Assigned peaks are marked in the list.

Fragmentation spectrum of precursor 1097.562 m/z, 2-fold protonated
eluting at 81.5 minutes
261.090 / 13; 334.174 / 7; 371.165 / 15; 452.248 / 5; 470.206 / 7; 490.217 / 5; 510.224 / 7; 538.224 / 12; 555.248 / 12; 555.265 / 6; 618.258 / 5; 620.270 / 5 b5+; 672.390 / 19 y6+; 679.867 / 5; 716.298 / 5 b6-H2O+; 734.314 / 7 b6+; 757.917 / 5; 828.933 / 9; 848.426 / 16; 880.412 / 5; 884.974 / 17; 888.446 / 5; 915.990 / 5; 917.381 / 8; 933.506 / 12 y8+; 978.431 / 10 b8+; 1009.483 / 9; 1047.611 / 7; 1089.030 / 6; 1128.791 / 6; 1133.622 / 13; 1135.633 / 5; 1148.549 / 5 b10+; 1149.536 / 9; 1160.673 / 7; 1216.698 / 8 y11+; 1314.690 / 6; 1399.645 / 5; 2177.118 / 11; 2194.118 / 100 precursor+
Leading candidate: FQNETNPFGIIFNPVSIEK
Match probability: 90%
Modified residues: none | Monoisotopic mass: 2193.1106 Da | Protein: GSCFA family protein (SAMN05444388_11396, A0A1M5UCN9) | Species: Flavobacterium johnsoniae | Precursor neutral mass: 2193.109 Da | Order not fixed by the main ion series: F1-T5, P7-F8, G9-I10, F12-N13, P14-K19

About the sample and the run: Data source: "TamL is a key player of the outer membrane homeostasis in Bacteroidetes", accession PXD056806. Species of origin: Flavobacterium johnsoniae. Conditions of this sample: medium: CYE medium. Enzyme used for proteolysis: trypsin. The mass spectrometer was timsTOF Pro.